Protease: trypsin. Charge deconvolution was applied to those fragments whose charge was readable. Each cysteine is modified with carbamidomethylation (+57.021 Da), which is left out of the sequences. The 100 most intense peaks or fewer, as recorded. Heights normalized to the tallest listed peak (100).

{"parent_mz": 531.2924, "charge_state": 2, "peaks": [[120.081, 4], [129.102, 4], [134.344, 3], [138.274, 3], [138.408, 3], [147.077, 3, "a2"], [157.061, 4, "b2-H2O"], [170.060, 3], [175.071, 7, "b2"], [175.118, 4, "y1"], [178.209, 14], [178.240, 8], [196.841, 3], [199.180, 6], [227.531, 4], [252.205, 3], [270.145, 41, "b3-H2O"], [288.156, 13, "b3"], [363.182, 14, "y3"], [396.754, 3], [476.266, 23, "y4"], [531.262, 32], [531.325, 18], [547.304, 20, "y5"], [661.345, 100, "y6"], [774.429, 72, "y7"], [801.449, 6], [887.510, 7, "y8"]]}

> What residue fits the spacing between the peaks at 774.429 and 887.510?
The residue matching the gap of 113.081 is leucine or isoleucine (L/I), residue mass 113.084.

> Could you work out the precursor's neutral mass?
With 1.00728 as the proton mass, (m/z − 1.00728) × 2 = 1060.570 Da.

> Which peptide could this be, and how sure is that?
SSLLNALMGR
Chance of being right: 99%

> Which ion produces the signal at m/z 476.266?
Assignment for m/z 476.266: y4, i.e. the last 4 residues (LMGR), charge 1+.

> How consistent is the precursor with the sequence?
The m/z calculates to 531.2922, so the error is +0.3 ppm.

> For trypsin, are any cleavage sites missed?
No missed sites.